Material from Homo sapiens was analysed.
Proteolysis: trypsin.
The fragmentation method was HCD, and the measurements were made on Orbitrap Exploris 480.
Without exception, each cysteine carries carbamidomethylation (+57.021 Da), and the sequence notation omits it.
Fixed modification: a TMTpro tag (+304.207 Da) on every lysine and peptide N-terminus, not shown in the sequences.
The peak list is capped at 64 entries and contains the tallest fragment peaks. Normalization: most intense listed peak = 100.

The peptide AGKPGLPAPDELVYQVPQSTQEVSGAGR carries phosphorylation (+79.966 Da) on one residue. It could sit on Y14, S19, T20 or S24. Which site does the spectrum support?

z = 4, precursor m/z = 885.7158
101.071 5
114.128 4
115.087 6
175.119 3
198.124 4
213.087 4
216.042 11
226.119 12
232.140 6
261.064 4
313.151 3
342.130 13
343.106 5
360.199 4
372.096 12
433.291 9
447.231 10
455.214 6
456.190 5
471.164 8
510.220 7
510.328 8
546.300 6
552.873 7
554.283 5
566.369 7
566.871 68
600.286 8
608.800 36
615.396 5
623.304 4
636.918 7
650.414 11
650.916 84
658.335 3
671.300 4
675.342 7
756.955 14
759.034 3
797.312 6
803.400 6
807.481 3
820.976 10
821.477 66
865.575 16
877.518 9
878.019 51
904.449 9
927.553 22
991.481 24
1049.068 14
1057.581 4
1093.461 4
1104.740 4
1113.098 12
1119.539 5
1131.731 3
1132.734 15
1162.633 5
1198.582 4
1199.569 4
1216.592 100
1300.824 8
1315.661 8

Y14 is the modified position, so the peptide reads AGKPGLPAPDELVY[+79.9663]QVPQSTQEVSGAGR. Y14 fits y12²⁺ at 608.800, y10 at 991.481 and y12 at 1216.592; the alternative, S19, fails to. The evidence from y12²⁺ at 608.800, y10 at 991.481 and y12 at 1216.592 fits Y14 and not T20. The fragment evidence, y12²⁺ at 608.800, y10 at 991.481 and y12 at 1216.592, agrees with Y14 but not with S24.

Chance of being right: 0.99
Peaks accounted for:
y1 +R	175.12
y2 +G	232.14
y4 +GA	360.20
y5 +S	447.23
y6 +V	546.30
y7 +E	675.34
y8 +Q	803.40
y9 +T	904.45
y10 +S	991.48
y11 +Q	1119.54
y12 +P	1216.59
y12²⁺	608.80
y13 +V	1315.66
y13²⁺	658.34
b3 +AGK	865.58
b3²⁺	433.29
b5²⁺ +PG	510.33
b6 +L	1132.73
b6²⁺	566.87
b7²⁺ +P	615.40
b8 +A	1300.82
b8²⁺	650.92
b10²⁺ +PD	756.96
b11²⁺ +E	821.48
b12²⁺ +L	878.02
b13²⁺ +V	927.55
b14²⁺ +Y[+79.9663]	1049.07
b15²⁺ +Q	1113.10
b16²⁺ +V	1162.63
y12-H2O	1198.58
y12-NH3	1199.57
y12-NH3²⁺	600.29
a6	1104.74
int(PQ-CO)	198.12
int(PD)	213.09
int(PQ)	226.12
int(PQS)	313.15
int(PDE)	342.13
int(VY[+79.9663])	343.11
int(Y[+79.9663]Q)	372.10
int(PDEL)	455.21
int(LVY[+79.9663])	456.19
int(VY[+79.9663]Q)	471.16
int(PAPDE)	510.22
int(PDELV)	554.28
int(PAPDEL)	623.30
int(PQSTQE)	671.30
int(PDELVY[+79.9663])	797.31
Q immonium	101.07
Y(ph) immonium	216.04